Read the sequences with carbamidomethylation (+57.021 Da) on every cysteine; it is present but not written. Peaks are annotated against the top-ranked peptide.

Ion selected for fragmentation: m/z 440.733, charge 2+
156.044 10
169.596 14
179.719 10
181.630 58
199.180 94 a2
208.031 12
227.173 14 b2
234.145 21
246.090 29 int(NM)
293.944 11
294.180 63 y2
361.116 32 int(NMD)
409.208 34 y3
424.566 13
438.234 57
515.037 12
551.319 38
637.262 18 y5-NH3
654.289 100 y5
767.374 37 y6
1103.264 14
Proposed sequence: LINMDFK 0.98
Mods: none; Molecular formula: C40H65N9O11S; Theoretical neutral mass: 879.4524 Da; Bond coverage: 4 of 6; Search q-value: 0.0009; Source protein: Uncharacterized protein YGR266W (YGR266W, P53326); Position in protein: 45-51; Precursor neutral mass: 879.451 Da

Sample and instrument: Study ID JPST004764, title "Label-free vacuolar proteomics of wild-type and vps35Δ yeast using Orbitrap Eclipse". Sample from Saccharomyces cerevisiae. The sample: strain: BY4741; material: isolated vacuoles; genotype: vps35 deletion; time: stationary phase. The proteins underwent trypsin digestion. The mass spectrometer used was Orbitrap Eclipse, with HCD as the fragmentation method.